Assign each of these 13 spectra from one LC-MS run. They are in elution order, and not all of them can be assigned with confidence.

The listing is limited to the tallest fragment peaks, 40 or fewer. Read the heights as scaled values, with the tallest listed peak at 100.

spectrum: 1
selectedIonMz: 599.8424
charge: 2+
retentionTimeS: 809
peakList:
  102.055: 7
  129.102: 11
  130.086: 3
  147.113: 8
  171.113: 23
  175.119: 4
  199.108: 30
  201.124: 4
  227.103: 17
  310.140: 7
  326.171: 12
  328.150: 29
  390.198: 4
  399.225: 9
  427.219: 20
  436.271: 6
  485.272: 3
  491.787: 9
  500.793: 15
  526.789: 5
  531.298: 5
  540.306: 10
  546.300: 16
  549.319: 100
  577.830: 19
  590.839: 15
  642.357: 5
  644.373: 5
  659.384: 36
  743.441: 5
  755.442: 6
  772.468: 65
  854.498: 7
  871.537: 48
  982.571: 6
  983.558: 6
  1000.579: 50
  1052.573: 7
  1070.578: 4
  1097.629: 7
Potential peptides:
* TPEVIIRNEK (confidence 99%)
Bonds covered: 8 of 9
Measured neutral mass: 1197.670 Da
Fragment assignments: 549.319: y9 2+; 772.468: y6; 1000.579: y8; 871.537: y7; 659.384: y5; 199.108: b2; 328.150: b3; 171.113: a2; 427.219: b4; 227.103: int(PE); 546.300: y4; 500.793: y8 2+; 590.839: prec-H2O 2+; 326.171: int(PEV); 129.102: y1-H2O; 540.306: b5; 491.787: y8-H2O 2+; 399.225: a4; 147.113: y1; 102.055: imm(E); 310.140: b3-H2O; 1097.629: y9; 1052.573: b9; 982.571: y8-H2O; 755.442: y6-NH3; 436.271: y7 2+; 983.558: y8-NH3; 642.357: y5-NH3; 526.789: b9 2+; 390.198: y3; 130.086: y1-NH3

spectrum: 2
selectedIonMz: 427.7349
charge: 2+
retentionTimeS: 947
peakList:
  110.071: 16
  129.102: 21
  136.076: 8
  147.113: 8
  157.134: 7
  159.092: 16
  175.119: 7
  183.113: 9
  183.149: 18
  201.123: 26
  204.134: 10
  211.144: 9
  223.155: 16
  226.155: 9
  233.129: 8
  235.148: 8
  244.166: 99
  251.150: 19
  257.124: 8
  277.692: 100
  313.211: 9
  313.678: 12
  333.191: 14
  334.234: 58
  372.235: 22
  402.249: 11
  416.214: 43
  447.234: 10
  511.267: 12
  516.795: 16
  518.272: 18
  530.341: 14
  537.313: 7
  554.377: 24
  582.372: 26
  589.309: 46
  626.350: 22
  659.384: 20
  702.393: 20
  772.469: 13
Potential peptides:
* EVPLPDGK (confidence 90%)
Bonds covered: 4 of 7
Measured neutral mass: 853.455 Da
Fragment assignments: 416.214: y4; 201.123: a2; 626.350: y6; 129.102: y1-H2O; 313.678: y6 2+; 204.134: y2; 147.113: y1
Likely interfering peptide: SRKPIIAANWK, charge 3, m/z 428.59; its peaks: 333.191: y2; 372.235: b3; 447.234: y3; 518.272: y4; 582.372: b5; 589.309: y5; 702.393: y6

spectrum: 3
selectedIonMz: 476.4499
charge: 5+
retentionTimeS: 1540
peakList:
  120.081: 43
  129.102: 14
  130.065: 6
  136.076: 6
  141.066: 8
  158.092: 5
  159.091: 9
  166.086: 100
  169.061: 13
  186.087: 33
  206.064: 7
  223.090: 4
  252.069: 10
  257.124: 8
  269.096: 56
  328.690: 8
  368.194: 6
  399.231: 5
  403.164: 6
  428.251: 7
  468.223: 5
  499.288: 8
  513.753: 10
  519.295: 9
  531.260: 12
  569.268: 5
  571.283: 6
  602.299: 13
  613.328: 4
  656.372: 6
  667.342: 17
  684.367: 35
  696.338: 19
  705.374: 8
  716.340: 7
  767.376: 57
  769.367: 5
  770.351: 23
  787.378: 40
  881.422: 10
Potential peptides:
* TGKPVEKLSPWETGYWSEKR (confidence 60%)
Measured neutral mass: 2377.213 Da
Fragment assignments: 513.753: y8 2+; 159.091: imm(W); 519.295: y4; 141.066: b2-H2O; 705.374: y5; 136.076: imm(Y); 158.092: y1-NH3; 569.268: y9-H2O 2+
Likely interfering peptide: ANAKEGLCF, charge 2, m/z 476.73; its peaks: 166.086: y1; 186.087: b2; 257.124: b3; 269.096: y2; 571.283: b6; 684.367: b7; 696.338: y6; 767.376: y7; 787.378: b8; 881.422: y8

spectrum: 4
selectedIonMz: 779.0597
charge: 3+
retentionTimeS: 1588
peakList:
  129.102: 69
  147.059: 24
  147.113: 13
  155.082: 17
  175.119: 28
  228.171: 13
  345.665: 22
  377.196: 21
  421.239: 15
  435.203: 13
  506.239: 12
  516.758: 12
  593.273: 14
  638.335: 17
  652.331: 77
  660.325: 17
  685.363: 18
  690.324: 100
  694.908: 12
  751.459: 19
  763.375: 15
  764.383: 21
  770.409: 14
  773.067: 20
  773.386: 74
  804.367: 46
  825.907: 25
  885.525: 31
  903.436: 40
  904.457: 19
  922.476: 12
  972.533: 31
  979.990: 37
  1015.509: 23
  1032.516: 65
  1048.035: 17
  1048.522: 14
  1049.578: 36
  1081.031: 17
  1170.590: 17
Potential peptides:
* VKERGDRWFEPTAGSLEAMR (confidence 90%)
Bonds covered: 10 of 19
Measured neutral mass: 2334.157 Da
Fragment assignments: 652.331: b10 2+; 773.386: prec-NH3 3+; 1032.516: y10; 979.990: b17 2+; 175.119: y1; 825.907: y14 2+; 1015.509: b18 2+; 377.196: y3; 685.363: b6; 1081.031: b19 2+; 660.325: y17 3+; 763.375: y7; 421.239: b7 2+; 228.171: b2; 516.758: y10 2+; 506.239: y4

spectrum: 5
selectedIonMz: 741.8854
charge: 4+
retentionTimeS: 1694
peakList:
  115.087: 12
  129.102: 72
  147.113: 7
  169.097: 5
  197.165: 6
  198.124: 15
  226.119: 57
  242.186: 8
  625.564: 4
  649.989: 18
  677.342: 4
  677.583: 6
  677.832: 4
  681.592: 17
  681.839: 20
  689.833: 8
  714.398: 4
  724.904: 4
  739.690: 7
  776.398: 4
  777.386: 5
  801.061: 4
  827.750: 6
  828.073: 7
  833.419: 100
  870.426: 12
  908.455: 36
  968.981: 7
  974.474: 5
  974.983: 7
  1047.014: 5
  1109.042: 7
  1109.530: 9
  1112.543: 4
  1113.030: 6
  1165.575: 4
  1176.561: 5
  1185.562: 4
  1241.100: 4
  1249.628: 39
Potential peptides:
* KIPQPAIGPDGRVQEWRQPFEEMQK (confidence 90%)
Bonds covered: 8 of 24
Measured neutral mass: 2963.512 Da
Fragment assignments: 833.419: y21 3+; 129.102: y1-H2O; 226.119: int(PQ); 1249.628: y21 2+; 908.455: y23 3+; 681.839: y23 4+ isotope; 649.989: y15 3+; 681.592: y23 4+; 198.124: int(PQ-CO); 242.186: b2; 689.833: y10 2+; 147.113: y1; 974.983: y15 2+ isotope; 1109.042: y18 2+; 739.690: y18 3+; 169.097: int(PA); 974.474: y15 2+; 777.386: y19 3+; 1241.100: y21-NH3 2+; 1165.575: y19 2+; 801.061: y20 3+

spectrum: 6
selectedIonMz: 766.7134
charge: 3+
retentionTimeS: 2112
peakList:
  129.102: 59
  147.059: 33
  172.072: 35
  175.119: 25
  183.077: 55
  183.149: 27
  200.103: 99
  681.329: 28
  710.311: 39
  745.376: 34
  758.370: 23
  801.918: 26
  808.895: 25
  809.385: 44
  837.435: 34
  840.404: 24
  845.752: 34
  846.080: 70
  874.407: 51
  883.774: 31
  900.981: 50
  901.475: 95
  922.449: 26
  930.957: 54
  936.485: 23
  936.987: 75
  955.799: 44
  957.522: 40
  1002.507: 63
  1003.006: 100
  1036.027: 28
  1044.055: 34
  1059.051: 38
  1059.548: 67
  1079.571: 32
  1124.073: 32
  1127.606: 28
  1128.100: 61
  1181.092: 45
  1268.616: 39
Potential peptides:
* NGGPILMTQLENEYGSYQRK (confidence 60%)
Measured neutral mass: 2297.118 Da
Fragment assignments: 129.102: y1-H2O; 1268.616: b12; 172.072: b2

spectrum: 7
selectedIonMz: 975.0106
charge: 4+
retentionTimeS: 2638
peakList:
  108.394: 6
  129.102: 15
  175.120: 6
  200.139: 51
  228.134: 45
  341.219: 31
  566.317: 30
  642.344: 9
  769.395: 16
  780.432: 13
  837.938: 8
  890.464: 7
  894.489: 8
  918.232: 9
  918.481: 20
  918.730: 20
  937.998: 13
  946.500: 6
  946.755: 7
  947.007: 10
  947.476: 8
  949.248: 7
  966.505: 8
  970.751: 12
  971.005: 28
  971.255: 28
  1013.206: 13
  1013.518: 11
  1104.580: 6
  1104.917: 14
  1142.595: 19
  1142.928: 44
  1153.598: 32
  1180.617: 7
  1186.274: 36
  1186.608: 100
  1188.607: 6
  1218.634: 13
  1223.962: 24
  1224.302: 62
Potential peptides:
* NLIMNFQGLRFEKPGNYSIDLTVDGELASRVPFR (confidence 90%)
Bonds covered: 12 of 33
Measured neutral mass: 3896.013 Da
Fragment assignments: 1186.608: y31 3+ isotope; 1224.302: y32 3+ isotope; 200.139: a2; 228.134: b2; 1142.928: y30 3+ isotope; 1186.274: y31 3+; 1153.598: y21 2+; 341.219: b3; 566.317: y10 2+; 971.005: prec-NH3 4+ isotope; 971.255: prec-NH3 4+ 2nd isotope; 1223.962: y32 3+; 918.730: y32 4+ 2nd isotope; 918.481: y32 4+ isotope; 1142.595: y30 3+; 769.395: y21 3+; 1104.917: y29 3+ isotope; 937.998: y17 2+; 780.432: y14 2+; 970.751: prec-NH3 4+; 1013.518: b9-H2O; 947.007: y33 4+ 2nd isotope; 918.232: y32 4+; 837.938: y15 2+; 894.489: y16 2+; 946.755: y33 4+ isotope; 1104.580: y29 3+; 175.120: y1; 946.500: y33 4+

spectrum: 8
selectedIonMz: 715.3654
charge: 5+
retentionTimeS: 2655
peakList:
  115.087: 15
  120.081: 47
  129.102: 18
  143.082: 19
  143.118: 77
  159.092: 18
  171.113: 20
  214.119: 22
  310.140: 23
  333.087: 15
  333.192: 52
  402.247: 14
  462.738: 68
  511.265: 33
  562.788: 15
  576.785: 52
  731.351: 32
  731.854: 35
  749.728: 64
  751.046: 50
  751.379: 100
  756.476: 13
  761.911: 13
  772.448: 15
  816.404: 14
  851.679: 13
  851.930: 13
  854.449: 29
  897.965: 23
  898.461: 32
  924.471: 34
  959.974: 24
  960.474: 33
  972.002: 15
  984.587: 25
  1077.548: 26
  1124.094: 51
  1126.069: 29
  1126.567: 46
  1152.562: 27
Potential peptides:
* AVPGFRLTHDPMPPDFSGEDYLKRLWVDWK (confidence 60%)
Measured neutral mass: 3571.791 Da
Fragment assignments: 751.379: y18 3+ isotope; 143.118: a2; 333.192: y2; 751.046: y18 3+; 120.081: imm(F); 1126.567: y18 2+ isotope; 898.461: y14 2+ isotope; 1126.069: y18 2+; 854.449: y13 2+; 1077.548: y17 2+; 310.140: int(PPD); 897.965: y14 2+; 171.113: b2; 129.102: y1-H2O; 159.092: imm(W); 816.404: b15 2+

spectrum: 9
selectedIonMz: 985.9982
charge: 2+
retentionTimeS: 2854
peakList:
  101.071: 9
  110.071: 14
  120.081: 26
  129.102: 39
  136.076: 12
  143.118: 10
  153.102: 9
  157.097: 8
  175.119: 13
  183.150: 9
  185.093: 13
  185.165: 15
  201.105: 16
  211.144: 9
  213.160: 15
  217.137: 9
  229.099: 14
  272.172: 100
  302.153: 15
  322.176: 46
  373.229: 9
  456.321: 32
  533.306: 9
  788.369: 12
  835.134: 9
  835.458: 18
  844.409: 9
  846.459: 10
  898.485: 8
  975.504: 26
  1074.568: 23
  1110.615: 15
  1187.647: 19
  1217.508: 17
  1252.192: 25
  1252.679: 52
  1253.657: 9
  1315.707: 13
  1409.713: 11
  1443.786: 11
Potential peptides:
* GLLPLFLGENEPDALNCR (confidence 60%)
Measured neutral mass: 1969.982 Da
Fragment assignments: 120.081: imm(F); 1217.508: y11; 175.119: y1; 788.369: y7; 143.118: a2; 153.102: b2-H2O; 844.409: y15 2+
Likely interfering peptide: LMGVQQQLVEMMQPIVK, charge 2, m/z 986.53; its peaks: 302.153: b3; 456.321: y4; 846.459: y7; 898.485: b8; 975.504: y8; 1074.568: y9; 1187.647: y10; 1315.707: y11

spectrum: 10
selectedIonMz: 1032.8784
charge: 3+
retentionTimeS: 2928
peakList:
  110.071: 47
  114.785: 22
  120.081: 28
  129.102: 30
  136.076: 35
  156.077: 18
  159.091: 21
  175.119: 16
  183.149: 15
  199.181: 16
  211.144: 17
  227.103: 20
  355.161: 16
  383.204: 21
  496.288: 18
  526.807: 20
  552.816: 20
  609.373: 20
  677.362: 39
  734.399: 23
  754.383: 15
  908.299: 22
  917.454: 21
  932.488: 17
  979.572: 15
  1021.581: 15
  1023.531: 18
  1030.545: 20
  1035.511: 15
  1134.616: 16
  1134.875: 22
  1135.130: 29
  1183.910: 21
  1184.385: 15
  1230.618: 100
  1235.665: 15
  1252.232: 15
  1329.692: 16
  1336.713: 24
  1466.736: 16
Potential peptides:
* VILTDHVSVGVDTPEQAEQVEQILLNIH (confidence 90%)
Bonds covered: 6 of 27
Measured neutral mass: 3095.613 Da
Fragment assignments: 110.071: imm(H); 1336.713: b13; 383.204: y3; 609.373: y5; 156.077: y1; 496.288: y4; 355.161: int(PEQ); 1235.665: b12

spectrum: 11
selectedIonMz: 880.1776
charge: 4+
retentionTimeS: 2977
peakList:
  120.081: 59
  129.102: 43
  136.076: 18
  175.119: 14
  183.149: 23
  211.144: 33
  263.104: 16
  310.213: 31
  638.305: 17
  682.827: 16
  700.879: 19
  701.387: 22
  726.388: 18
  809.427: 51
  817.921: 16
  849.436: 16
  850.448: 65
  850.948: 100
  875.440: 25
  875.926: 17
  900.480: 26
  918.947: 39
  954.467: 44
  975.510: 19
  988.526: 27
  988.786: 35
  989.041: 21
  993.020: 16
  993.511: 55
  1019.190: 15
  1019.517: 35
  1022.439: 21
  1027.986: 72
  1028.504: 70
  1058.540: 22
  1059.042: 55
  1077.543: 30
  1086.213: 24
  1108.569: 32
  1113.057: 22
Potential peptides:
* DFSTGRAESAISAAVFASDAYISQGQEALARGDR (confidence 90%)
Bonds covered: 11 of 33
Measured neutral mass: 3516.681 Da
Fragment assignments: 1027.986: y19 2+; 120.081: imm(F); 954.467: y18 2+; 918.947: y17 2+; 1077.543: y20 2+; 875.440: y16 2+; 701.387: y13 2+ isotope; 1113.057: y21 2+; 1022.439: b10; 700.879: y13 2+; 136.076: imm(Y); 638.305: b13-H2O 2+; 875.926: prec-NH3 4+; 263.104: b2; 817.921: y15 2+; 682.827: b14 2+; 175.119: y1

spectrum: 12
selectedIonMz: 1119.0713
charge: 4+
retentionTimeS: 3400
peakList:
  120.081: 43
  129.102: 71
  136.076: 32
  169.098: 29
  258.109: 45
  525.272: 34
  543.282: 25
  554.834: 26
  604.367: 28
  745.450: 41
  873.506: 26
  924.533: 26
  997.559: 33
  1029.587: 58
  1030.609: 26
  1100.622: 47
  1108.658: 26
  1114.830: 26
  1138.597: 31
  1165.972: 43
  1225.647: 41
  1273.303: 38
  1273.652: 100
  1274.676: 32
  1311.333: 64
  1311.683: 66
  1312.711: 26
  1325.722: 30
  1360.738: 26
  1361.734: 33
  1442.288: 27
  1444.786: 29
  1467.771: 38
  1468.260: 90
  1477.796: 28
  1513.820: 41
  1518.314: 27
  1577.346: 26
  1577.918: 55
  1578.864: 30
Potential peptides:
* GEAATLIENYFTQFPVVKSFMEDLVHKAEQAGYAETLLGR (confidence 60%)
Measured neutral mass: 4472.256 Da
Fragment assignments: 258.109: b3; 120.081: imm(F); 1273.303: y33 3+; 525.272: b6-H2O; 136.076: imm(Y); 1518.314: y27 2+; 1114.830: prec-NH3 4+; 543.282: b6

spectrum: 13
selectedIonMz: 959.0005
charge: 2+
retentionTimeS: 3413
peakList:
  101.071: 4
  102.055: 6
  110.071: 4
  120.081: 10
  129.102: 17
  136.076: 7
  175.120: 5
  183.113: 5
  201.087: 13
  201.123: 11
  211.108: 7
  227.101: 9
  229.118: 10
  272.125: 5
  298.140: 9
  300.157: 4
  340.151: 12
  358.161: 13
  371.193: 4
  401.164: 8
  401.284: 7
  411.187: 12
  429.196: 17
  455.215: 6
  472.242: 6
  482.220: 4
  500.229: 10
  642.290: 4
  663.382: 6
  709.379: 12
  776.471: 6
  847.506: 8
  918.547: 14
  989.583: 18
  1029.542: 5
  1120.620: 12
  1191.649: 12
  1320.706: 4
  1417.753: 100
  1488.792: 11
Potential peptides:
* EVEAAPEAMAAALFDLLR (confidence 90%)
Bonds covered: 14 of 17
Measured neutral mass: 1915.986 Da
Fragment assignments: 1417.753: y13; 989.583: y9; 429.196: b4; 918.547: y8; 201.087: int(EA); 358.161: b3; 1120.620: y10; 1191.649: y11; 340.151: b3-H2O; 411.187: b4-H2O; 709.379: y13 2+; 1488.792: y14; 201.123: a2; 500.229: b5; 120.081: imm(F); 229.118: b2; 298.140: int(APE); 227.101: int(PE); 847.506: y7; 211.108: b2-H2O; 401.284: y3; 472.242: a5; 663.382: y5; 776.471: y6; 102.055: a1; 272.125: int(EAA); 175.120: y1; 300.157: int(VEA); 371.193: int(VEAA); 482.220: b5-H2O; 1320.706: y12

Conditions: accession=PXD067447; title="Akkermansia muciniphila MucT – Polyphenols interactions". Organism(s): Akkermansia muciniphila ATCC BAA-835. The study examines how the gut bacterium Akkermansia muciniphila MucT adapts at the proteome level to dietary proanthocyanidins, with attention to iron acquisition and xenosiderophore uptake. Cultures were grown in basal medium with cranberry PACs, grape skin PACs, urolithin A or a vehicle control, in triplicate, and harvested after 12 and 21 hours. The sample: strain: MucT (ATCC BAA-835); material: cells; medium: basal medium; treatment: vehicle control; time: 12 h. The protein sample was treated with trypsin for digestion. The spectra come from Orbitrap Exploris 480, and fragmentation was by HCD.